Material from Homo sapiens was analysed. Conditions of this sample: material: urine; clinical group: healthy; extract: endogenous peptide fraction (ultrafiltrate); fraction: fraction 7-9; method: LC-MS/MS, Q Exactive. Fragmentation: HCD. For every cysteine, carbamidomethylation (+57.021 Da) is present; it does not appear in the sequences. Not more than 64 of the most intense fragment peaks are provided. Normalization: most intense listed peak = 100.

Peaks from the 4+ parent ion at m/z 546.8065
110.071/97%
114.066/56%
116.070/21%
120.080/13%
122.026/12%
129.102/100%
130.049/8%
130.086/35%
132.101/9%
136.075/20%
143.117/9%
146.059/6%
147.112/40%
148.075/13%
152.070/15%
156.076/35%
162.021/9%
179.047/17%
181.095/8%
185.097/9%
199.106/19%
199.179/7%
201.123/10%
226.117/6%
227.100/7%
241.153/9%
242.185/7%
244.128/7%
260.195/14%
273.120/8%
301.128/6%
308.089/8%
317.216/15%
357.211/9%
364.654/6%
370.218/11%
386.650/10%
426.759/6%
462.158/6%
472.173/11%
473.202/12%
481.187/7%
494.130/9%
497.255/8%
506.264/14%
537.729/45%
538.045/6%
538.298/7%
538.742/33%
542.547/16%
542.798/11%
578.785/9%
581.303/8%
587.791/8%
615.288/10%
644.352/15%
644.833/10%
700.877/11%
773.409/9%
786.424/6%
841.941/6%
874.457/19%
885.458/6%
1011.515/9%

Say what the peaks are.
m/z 129.102: y1-18
m/z 110.071: immonium H
m/z 147.112: y1
m/z 130.086: y1-17
m/z 136.075: immonium Y
m/z 874.457: y8
m/z 542.547: p-17^4+
m/z 317.216: y3
m/z 260.195: y2
m/z 506.264: y9^2+
m/z 542.798: p-17^4+ isotope
m/z 700.877: y12^2+
m/z 773.409: y7
m/z 578.785: y10-18^2+
m/z 357.211: b3
m/z 1011.515: y9
m/z 497.255: y9-18^2+
m/z 587.791: y10^2+
m/z 227.100: b2-17
m/z 244.128: b2
m/z 242.185: y2-18
m/z 226.117: b2-18
m/z 841.941: y15-17^2+

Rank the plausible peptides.
KDLKEGLLLYHTENNVGLK
Match confidence: very strong, 99%

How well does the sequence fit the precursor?
Theory gives m/z 546.8060; the error is then +0.9 ppm.